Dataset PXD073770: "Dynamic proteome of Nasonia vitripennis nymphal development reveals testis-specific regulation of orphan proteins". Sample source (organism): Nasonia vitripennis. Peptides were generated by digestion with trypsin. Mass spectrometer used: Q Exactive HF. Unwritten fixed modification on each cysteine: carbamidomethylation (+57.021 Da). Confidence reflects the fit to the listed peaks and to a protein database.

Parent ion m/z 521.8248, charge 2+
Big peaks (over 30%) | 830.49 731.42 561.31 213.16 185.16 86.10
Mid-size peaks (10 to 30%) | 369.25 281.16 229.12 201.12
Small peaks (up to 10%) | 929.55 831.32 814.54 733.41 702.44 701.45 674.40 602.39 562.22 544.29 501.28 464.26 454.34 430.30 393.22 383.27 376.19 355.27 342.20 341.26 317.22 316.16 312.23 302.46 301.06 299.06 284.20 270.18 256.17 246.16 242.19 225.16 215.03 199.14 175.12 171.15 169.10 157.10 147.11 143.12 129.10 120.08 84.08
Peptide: IVVGIPAFAR
Match confidence: confident, 99%
Alternatives: nothing close
PTMs: none | Molecular formula: C50H83N13O11 | Calculated monoisotopic mass: 1041.6335 Da | Error: +1.5 ppm | Source protein: GH18 domain-containing protein (100115837, A0A7M7G1W5) | Residues whose order the peaks leave open: none
Assigned peaks:
  86.10 immonium L/I
  120.08 immonium F
  129.10 int VG-CO
  157.10 int VG
  169.10 int PA
  171.15 int VV-CO
  175.12 y1
  185.16 a2
  199.14 int VV
  213.16 b2
  246.16 y2
  256.17 int VVG
  270.18 int VGI
  281.16 y5++
  312.23 b3
  316.16 int PAF
  341.26 a4
  369.25 b4
  376.19 y3-NH3
  393.22 y3
  464.26 y4
  544.29 y5-NH3
  561.31 y5
  674.40 y6
  731.42 y7
  830.49 y8
  929.55 y9
Probable co-eluting peptide: DLIVATIAVK (2+, m/z 521.83): y1 147.11, b2 229.12, y3 317.22, b3 342.20, y4 430.30, y6 602.39, y7 701.45, y8 814.54